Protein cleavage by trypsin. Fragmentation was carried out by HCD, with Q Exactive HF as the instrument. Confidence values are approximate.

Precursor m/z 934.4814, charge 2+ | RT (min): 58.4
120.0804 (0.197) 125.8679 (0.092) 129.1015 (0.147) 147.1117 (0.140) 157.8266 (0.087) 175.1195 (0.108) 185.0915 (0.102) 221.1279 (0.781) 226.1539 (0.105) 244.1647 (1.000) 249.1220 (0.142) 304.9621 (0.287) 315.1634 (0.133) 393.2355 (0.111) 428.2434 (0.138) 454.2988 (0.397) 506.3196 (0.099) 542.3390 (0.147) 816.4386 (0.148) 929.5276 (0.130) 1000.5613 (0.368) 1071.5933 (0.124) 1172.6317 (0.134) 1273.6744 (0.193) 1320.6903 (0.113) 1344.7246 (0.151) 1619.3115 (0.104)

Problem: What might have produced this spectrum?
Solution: TFSTSATTAALSSSTPIPK
Estimated confidence: 0.99

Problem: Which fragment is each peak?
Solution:
m/z 120.08: F immonium
m/z 129.10: y1-H2O
m/z 147.11: y1
m/z 221.13: a2
m/z 226.15: y2-H2O
m/z 244.16: y2
m/z 249.12: b2
m/z 454.30: y4
m/z 816.44: y8
m/z 929.53: y9
m/z 1000.56: y10
m/z 1071.59: y11
m/z 1172.63: y12
m/z 1273.67: y13
m/z 1344.72: y14

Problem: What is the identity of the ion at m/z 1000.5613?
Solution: The peak at m/z 1000.5613 is y10: the last 10 residues (ALSSSTPIPK), charge 1+.

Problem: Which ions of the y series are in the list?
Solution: y1, y2, y4, y8, y9, y10, y11, y12, y13 and y14.

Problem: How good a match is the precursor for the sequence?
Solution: The m/z should be 934.4860 in theory, so the error is -4.9 ppm.

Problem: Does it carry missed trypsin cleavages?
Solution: It has none.